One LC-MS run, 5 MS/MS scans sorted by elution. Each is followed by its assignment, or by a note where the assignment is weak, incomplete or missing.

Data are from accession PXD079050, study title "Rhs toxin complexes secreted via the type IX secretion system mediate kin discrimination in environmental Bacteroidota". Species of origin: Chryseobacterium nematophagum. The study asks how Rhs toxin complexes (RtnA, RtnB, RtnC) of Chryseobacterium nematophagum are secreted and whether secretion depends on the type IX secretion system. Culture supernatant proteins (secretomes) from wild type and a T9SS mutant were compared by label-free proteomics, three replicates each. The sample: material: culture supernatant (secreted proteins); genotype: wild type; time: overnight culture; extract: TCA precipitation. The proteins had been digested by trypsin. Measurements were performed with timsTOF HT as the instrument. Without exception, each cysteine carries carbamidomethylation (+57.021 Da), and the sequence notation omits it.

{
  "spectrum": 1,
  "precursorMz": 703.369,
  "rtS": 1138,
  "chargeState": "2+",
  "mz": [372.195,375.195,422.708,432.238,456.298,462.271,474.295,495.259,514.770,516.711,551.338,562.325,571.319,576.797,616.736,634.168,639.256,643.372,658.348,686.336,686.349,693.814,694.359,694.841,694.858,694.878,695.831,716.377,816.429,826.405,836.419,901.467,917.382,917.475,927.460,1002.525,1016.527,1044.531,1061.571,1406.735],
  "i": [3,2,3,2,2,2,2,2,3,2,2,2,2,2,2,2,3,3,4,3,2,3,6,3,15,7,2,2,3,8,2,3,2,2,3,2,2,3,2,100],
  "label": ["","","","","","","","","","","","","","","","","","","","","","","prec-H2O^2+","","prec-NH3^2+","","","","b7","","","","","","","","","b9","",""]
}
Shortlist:
  KSSEDIRDLNTK (very weak, 25%)

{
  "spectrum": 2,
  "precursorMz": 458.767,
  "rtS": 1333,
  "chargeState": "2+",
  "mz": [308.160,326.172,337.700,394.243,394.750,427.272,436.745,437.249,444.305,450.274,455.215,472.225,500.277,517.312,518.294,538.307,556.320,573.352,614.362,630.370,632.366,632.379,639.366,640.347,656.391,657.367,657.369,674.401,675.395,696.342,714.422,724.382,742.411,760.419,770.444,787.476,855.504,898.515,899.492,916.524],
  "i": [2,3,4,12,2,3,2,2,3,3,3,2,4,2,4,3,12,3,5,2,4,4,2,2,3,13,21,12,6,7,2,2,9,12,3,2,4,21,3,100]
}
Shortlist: unknown

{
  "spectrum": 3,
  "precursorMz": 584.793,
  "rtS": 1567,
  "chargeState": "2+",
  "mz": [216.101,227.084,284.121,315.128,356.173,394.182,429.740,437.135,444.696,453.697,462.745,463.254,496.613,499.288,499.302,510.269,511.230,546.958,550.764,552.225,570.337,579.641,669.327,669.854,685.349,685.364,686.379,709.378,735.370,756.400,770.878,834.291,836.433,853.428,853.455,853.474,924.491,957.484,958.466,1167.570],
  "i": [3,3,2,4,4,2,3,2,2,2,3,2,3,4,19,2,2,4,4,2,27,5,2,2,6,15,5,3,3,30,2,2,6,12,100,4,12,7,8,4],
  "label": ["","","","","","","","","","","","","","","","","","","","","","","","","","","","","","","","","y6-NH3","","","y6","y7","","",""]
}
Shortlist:
  DEAQQFFRK (weak, 60%)

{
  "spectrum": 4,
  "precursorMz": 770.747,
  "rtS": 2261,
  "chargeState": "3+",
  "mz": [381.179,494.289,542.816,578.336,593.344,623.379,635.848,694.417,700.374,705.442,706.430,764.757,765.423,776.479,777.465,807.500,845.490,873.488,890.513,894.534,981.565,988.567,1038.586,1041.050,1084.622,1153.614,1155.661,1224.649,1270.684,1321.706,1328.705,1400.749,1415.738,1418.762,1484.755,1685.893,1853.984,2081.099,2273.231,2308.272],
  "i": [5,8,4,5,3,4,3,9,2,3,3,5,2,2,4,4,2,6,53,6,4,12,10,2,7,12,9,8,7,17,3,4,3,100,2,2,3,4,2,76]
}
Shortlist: no peptide assigned
Part of the spectrum fits: VKVQHIANPPADGSSIAYTLVK [z=3] - y5 623.379, y6 694.417, b6 705.442, b7 776.479, y7 807.500, y8 894.534, y9 981.565, y10 1038.586, b10 1084.622, y11 1153.614, b11 1155.661, y12 1224.649, b12 1270.684, y13 1321.706, y14 1418.762, b17 1685.893, y18 1853.984, y20 2081.099

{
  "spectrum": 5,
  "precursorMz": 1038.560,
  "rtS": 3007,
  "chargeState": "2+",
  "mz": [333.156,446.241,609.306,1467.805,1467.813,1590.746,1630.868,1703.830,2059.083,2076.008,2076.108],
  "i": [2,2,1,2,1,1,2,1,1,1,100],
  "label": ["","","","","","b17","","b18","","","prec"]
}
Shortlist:
  DGAAAQYGSDAISGVINIILK (very weak, 25%)